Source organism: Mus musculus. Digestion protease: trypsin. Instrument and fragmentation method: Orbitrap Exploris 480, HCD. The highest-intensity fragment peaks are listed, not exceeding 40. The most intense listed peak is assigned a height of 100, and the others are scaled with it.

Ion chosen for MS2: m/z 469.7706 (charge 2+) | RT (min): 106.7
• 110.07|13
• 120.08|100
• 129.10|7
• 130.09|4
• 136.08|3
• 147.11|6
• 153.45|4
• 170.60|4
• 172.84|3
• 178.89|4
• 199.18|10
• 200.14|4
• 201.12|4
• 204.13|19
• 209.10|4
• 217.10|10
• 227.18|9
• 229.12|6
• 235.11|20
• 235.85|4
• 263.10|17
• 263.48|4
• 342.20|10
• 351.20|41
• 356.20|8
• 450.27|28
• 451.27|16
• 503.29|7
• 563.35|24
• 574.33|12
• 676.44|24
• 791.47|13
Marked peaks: 120.08 is immonium F, 129.10 is y1-H2O, 130.09 is y1-NH3, 147.11 is y1, 199.18 is int II-CO, 201.12 is int DI-CO, 204.13 is y2, 227.18 is int II, 229.12 is int DI, 235.11 is a2, 263.10 is b2, 342.20 is int DII, 351.20 is y3, 450.27 is y4, 563.35 is y5, 676.44 is y6, 791.47 is y7
Peptide: FDIIVFGK
Confidence in the match: 99%
PTMs: none; Formula: C47H71N9O11; Theoretical neutral mass: 937.5273 Da; Precursor mass error: -0.7 ppm; Species: Mus musculus; Observed mass: 937.527 Da